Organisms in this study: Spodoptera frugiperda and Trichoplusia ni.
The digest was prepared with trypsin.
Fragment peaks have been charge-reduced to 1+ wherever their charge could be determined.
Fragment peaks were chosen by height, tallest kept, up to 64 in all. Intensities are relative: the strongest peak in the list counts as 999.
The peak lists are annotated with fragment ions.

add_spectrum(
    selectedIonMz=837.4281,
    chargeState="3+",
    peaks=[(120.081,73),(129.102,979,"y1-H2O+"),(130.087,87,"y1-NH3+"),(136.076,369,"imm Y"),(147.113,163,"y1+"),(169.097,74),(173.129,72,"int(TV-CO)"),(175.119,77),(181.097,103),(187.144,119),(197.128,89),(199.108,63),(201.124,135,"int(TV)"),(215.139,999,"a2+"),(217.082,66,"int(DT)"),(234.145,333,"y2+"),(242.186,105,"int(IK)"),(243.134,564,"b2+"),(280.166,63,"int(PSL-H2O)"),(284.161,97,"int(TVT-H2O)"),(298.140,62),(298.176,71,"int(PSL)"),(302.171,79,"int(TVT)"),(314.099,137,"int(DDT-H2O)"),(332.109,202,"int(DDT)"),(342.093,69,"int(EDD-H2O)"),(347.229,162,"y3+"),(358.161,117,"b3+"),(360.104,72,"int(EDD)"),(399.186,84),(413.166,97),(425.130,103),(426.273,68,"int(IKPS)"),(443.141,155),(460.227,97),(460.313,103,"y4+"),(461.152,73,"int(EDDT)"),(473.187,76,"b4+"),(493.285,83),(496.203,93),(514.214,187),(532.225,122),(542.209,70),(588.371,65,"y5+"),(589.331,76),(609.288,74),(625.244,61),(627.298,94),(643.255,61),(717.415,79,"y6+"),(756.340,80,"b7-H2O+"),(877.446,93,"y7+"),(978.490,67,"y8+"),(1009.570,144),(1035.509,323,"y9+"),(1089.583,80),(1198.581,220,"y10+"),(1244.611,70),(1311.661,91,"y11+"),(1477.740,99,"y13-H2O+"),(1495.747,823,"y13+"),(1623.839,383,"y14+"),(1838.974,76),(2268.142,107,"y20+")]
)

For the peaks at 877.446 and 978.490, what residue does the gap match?
Gap 101.044: threonine (T), residue mass 101.048.

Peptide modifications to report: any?
Yes, carbamidomethylation on C16.

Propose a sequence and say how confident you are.
IEDDTVTIKPSLYGTC(cam)EQLLSK (firm)

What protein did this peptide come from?
SFRICE_000263 (SFRICE_000263, A0A2H1W784, Spodoptera frugiperda), residues 54 to 75; number of other genes with the same peptide: 1.